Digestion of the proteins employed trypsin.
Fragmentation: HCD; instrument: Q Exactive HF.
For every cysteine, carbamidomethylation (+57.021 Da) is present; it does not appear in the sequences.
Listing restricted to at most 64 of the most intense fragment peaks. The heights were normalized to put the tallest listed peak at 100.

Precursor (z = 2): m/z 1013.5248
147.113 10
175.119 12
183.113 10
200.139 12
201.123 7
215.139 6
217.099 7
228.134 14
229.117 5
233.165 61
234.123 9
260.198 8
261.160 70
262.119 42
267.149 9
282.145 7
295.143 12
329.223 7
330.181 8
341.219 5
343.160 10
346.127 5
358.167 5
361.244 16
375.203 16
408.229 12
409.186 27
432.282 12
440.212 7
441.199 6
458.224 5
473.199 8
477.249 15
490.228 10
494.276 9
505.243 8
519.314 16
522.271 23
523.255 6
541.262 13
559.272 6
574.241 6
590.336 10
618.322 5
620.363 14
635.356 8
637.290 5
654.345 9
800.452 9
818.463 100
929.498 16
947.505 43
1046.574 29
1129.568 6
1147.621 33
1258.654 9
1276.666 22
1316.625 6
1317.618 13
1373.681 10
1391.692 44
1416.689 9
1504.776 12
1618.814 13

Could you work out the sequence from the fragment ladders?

The neutral mass is 2025.035 Da for the 2+ precursor at m/z 1013.5248.

y ladder as read from the C-terminus, with water plus a proton (19.018) as the base:
y1 147.113: +128.095 = K
y2 260.198: +113.085 = L/I
y3 361.244: +101.046 = T
y4 432.282: +71.038 = A
y5 519.314: +87.032 = S
y6 620.363: +101.049 = T
y8 818.463: +198.100 = possibly P + T
y9 947.505: +129.042 = E
y10 1046.574: +99.069 = V
y11 1147.621: +101.047 = T
y12 1276.666: +129.045 = E
y13 1391.692: +115.026 = D
y14 1504.776: +113.084 = L/I
y15 1618.814: +114.038 = N
Mass difference, last y ion to MH+: 407.23 = residues left unassigned

b series, reading in from the N-terminus, initial value a proton (1.007):
b2 261.160: +260.153 = possibly F + L/I
b3 408.229: +147.069 = F
b4 522.271: +114.042 = N
b5 635.356: +113.085 = L/I

Reading, N- to C-terminus: {260.153}FNLDETVE{198.100}TSATLK (unresolved stretches are given as masses). I and L are not distinguished.

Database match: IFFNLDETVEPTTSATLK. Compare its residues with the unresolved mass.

- IF: calculated 260.152, observed 260.153
- PT: calculated 198.100, observed 198.100
Total: 2025.031 Da calculated, 2025.035 Da from the precursor.

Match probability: 99%
Annotated peaks:
147.113,y1
260.198,y2
361.244,y3
432.282,y4
519.314,y5
620.363,y6
818.463,y8
947.505,y9
1046.574,y10
1147.621,y11
1276.666,y12
1391.692,y13
1504.776,y14
1618.814,y15
261.160,b2
408.229,b3
522.271,b4
635.356,b5
800.452,y8-H2O
929.498,y9-H2O
1258.654,y12-H2O
1373.681,y13-H2O
505.243,b4-NH3
233.165,a2
494.276,a4
183.113,int TV-H2O
200.139,int NL-CO
201.123,int TV
215.139,int TL
228.134,int NL
229.117,int LD
234.123,int FN-CO
262.119,int FN
267.149,int FF-CO
295.143,int FF
343.160,int NLD
346.127,int DET
375.203,int FNL
409.186,int FFN
458.224,int PTTSA
490.228,int FNLD
559.272,int PTTSAT